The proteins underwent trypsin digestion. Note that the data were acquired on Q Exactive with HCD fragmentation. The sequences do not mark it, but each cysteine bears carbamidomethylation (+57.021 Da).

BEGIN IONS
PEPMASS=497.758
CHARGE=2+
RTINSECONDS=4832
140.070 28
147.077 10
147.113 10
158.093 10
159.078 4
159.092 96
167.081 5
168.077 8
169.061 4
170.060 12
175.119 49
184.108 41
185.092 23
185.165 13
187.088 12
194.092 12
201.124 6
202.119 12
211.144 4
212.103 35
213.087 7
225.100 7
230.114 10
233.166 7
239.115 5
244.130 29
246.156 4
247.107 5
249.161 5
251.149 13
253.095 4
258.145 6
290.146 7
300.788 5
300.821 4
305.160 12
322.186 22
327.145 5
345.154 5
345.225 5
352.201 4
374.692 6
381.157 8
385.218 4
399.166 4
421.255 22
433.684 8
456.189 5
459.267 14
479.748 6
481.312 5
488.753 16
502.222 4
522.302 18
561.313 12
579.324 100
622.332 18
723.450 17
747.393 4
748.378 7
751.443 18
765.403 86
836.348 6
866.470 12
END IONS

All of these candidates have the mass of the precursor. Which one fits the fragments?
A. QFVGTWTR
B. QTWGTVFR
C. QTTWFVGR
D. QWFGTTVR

Answer: B, QTWGTVFR.

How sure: very strong, 99%
Fragment assignments:
mz,ion
175.119,y1
322.186,y2
421.255,y3
522.302,y4
579.324,y5
765.403,y6
230.114,b2
158.093,y1-NH3
305.160,y2-NH3
561.313,y5-H2O
747.393,y6-H2O
748.378,y6-NH3
374.692,y6-NH3++
212.103,b2-H2O
213.087,b2-NH3
399.166,b3-NH3
456.189,b4-NH3
202.119,a2
488.753,precursor-H2O++
159.078,int(GT)
201.124,int(TV)
258.145,int(GTV)
327.145,int(TWG-H2O)
345.154,int(TWG)
159.092,imm. W